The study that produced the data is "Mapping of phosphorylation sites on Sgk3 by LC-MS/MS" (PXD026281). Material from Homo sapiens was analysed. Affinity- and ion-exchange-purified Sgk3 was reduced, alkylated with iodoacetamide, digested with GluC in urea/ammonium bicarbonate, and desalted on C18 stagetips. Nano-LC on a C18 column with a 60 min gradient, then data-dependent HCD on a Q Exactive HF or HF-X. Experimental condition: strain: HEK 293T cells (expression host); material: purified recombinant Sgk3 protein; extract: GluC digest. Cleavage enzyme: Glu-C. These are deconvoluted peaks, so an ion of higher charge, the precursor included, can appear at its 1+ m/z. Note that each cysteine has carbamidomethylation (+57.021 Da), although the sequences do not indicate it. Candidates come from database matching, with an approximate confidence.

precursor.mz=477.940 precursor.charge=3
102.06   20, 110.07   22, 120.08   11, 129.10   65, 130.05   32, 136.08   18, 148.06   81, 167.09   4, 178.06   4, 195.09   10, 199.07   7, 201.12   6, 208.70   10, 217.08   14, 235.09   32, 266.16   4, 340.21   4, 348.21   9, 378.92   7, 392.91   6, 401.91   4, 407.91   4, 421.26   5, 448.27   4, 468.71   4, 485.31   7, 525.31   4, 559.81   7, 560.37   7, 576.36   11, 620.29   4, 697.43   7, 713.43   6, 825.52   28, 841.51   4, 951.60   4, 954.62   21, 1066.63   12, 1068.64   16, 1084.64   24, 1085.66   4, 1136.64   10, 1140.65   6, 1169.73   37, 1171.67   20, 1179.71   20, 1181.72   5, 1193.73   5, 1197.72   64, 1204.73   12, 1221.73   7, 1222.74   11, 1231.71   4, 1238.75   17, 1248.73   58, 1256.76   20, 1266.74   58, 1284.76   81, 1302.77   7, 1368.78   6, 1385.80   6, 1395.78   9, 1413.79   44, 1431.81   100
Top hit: unassigned